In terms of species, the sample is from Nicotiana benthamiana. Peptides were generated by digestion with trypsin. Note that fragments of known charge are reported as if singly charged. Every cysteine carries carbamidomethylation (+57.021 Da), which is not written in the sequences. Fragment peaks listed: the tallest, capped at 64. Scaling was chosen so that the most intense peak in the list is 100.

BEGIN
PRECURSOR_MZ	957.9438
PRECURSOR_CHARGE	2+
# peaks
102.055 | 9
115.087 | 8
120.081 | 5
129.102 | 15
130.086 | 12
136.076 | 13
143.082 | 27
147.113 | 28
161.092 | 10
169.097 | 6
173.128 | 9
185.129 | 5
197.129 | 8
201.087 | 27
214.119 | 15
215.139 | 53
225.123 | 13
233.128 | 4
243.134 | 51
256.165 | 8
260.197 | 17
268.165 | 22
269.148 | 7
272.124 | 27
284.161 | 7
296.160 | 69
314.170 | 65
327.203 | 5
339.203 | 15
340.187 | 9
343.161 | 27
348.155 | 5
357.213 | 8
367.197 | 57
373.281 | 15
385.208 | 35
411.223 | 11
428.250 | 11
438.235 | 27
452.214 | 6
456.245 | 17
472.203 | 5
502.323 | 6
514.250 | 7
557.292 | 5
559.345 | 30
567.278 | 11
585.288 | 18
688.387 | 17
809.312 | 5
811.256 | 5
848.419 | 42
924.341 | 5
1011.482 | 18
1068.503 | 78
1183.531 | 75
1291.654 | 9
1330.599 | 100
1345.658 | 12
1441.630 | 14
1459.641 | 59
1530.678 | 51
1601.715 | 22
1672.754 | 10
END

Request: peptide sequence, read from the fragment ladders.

From precursor m/z 957.9438 and charge 2+, the neutral mass comes to 1913.873 Da.

y ions, from the C-terminus, starting at water plus a proton (19.018):
y1 147.113: +128.095 = K
y2 260.197: +113.084 = L/I
y3 373.281: +113.084 = L/I
y4 502.323: +129.042 = E
y5 559.345: +57.022 = G
y6 688.387: +129.042 = E
y7 848.419: +160.032 = C(+57.02)
y8 1011.482: +163.063 = Y
y9 1068.503: +57.021 = G
y10 1183.531: +115.028 = D
y11 1330.599: +147.068 = F
y12 1459.641: +129.042 = E
y13 1530.678: +71.037 = A
y14 1601.715: +71.037 = A
y15 1672.754: +71.039 = A
Step from the last y ion to MH+: 242.13 = tentatively E + L/I, or K + N, order unknown

The b-ion series, read from the N-terminus, with a start of 1.007 (one proton):
b2 243.134: +242.127 = tentatively E + L/I, or K + N, order unknown
b3 314.170: +71.036 = A
b4 385.208: +71.038 = A
b5 456.245: +71.037 = A
b6 585.288: +129.043 = E

Together the steps give (242.127 Da)AAAEFDGYCEGELLK, with each open stretch written as its mass. Leu and Ile weigh the same, so both are written L.

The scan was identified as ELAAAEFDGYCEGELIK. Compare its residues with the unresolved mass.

- EL: calculated 242.127, observed 242.127
The whole peptide comes to 1913.872 Da, against 1913.873 measured.

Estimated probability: 99%
Fragment assignments:
102.055,a1
115.087,internal AA-CO
120.081,immonium F
129.102,y1-H2O
130.086,y1-NH3
136.076,immonium Y
143.082,internal AA
147.113,y1
185.129,internal LA
201.087,internal AE
214.119,internal AAA
215.139,a2
225.123,b2-H2O
243.134,b2
256.165,internal LAA
260.197,y2
272.124,internal AAE
296.160,b3-H2O
314.170,b3
327.203,internal LAAA
343.161,internal AAAE
348.155,internal AEF
357.213,a4
367.197,b4-H2O
373.281,y3
385.208,b4
428.250,a5
438.235,b5-H2O
456.245,b5
502.323,y4
557.292,a6
559.345,y5
567.278,b6-H2O
585.288,b6
688.387,y6
848.419,y7
1011.482,y8
1068.503,y9
1183.531,y10
1330.599,y11
1441.630,y12-H2O
1459.641,y12
1530.678,y13
1601.715,y14
1672.754,y15